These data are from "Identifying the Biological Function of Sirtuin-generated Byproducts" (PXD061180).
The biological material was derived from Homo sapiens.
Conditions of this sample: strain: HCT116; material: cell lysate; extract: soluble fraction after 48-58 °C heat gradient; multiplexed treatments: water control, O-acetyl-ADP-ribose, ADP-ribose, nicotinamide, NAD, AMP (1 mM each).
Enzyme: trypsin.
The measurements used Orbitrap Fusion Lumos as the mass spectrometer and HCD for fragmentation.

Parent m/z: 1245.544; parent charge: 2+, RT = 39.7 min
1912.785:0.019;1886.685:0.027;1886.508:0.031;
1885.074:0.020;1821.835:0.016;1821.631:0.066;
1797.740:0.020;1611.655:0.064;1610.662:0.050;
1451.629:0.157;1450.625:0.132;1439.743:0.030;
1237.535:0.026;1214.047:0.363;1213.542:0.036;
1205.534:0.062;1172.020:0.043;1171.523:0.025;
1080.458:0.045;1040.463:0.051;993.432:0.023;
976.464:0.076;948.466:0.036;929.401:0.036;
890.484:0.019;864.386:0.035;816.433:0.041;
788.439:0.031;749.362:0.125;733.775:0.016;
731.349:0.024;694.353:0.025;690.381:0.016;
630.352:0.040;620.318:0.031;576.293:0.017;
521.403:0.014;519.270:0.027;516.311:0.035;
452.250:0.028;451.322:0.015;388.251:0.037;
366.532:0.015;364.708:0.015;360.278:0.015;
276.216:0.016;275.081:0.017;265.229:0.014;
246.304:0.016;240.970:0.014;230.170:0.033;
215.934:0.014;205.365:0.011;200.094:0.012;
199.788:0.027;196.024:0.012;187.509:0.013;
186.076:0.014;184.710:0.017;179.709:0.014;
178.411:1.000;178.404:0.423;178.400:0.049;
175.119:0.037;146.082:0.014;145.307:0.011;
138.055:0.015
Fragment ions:
175.119  y1+
519.270  y4+
620.318  y5+
749.362  y6+
864.386  y7+
993.432  y8+
1080.458  y9+
1450.625  y12+
1610.662  y13+
452.250  b1+
694.353  b3+
1040.463  b5+
731.349  y6-H2O+
516.311  b2-CH4SO+
630.352  b3-CH4SO+
816.433  b4-CH4SO+
976.464  b5-CH4SO+
1213.542  precursor-CH4SO++
1451.629  y12+ iso1
1611.655  y13+ iso1
Candidates:
1) [TMTpro]-M[Oxidation]QNWC[Carbamidomethyl]PSWSEDETLC[Carbamidomethyl]AR [99%]
Mods: a TMTpro tag on the N-terminus, oxidation on M1, carbamidomethylation on C5 and carbamidomethylation on C15
Molecular formula: C98[13C]7H157N27[15N]2O35S3
Matched intensity: 28%
Bonds covered: 11 of 16
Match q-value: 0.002
Protein match: Eukaryotic translation initiation factor 2A (EIF2A, Q9BY44)
Position in protein: 128-144
Organism: Homo sapiens
Neutral mass: 2489.073 Da
Residues whose order the peaks leave open: Q2-N3, P6-W8, L14-A16